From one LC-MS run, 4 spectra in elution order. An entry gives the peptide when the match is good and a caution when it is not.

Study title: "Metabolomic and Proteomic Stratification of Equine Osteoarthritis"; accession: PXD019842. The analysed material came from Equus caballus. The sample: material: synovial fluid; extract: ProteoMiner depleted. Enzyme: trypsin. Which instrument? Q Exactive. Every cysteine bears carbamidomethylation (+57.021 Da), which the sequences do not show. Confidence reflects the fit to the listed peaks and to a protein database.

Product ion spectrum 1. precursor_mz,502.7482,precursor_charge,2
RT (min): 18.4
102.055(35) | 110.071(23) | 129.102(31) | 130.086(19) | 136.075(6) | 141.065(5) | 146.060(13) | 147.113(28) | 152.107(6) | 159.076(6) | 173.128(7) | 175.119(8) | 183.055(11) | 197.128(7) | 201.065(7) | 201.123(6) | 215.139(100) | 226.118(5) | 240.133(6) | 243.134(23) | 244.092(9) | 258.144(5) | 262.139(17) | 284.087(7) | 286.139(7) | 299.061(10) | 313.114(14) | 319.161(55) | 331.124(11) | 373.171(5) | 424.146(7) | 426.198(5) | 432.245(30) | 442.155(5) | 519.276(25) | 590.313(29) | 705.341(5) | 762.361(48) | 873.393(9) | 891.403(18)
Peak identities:
y(1) +K: 147.113
y(2) +D: 262.139
y(3) +G: 319.161
y(4) +L: 432.245
y(5) +S: 519.276
y(6) +A: 590.313
y(7) +D: 705.341
y(8) +G: 762.361
y(9) +E: 891.403
b(2) +LE: 243.134
y(1)-H2O: 129.102
y(1)-NH3: 130.086
y(8)-NH3(2+): 373.171
y(9)-H2O: 873.393
a(2): 215.139
int AS-H2O: 141.065
int AS: 159.076
int SL-CO: 173.128
int SL: 201.123
int SLG-H2O: 240.133
int GDA: 244.092
int SLG: 258.144
int LGD: 286.139
int GDAS: 331.124
imm E: 102.055
Call: LEGDASLGDK, confident
Precursor error: -0.4 ppm | Backbone bonds with an ion: 9 of 9 | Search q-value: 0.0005

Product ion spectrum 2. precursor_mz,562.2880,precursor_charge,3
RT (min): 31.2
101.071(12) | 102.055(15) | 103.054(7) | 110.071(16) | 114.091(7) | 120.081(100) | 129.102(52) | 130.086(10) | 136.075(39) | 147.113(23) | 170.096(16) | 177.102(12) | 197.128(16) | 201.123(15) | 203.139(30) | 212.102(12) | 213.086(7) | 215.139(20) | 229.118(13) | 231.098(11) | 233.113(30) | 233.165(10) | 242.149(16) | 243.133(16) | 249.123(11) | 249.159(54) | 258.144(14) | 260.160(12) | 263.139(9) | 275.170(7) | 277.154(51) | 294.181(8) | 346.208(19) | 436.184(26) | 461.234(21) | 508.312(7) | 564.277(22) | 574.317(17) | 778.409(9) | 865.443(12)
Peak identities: none made
Call: none found

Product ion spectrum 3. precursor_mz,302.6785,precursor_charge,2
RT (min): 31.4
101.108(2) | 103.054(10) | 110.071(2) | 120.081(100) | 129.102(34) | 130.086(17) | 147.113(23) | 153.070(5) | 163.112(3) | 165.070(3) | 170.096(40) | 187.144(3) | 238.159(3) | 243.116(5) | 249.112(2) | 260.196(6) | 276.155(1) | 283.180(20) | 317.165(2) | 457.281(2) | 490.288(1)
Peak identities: none made
Call: no reliable match

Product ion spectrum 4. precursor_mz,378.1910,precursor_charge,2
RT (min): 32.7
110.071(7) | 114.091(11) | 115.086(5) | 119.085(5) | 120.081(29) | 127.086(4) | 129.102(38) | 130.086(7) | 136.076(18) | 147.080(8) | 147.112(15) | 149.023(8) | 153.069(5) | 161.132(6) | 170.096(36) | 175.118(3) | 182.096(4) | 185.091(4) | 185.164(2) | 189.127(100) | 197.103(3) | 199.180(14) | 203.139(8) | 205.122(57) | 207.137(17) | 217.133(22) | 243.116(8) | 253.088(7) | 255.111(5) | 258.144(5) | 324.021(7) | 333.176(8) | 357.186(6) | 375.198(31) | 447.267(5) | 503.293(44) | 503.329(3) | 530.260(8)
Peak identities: none made
Call: unassigned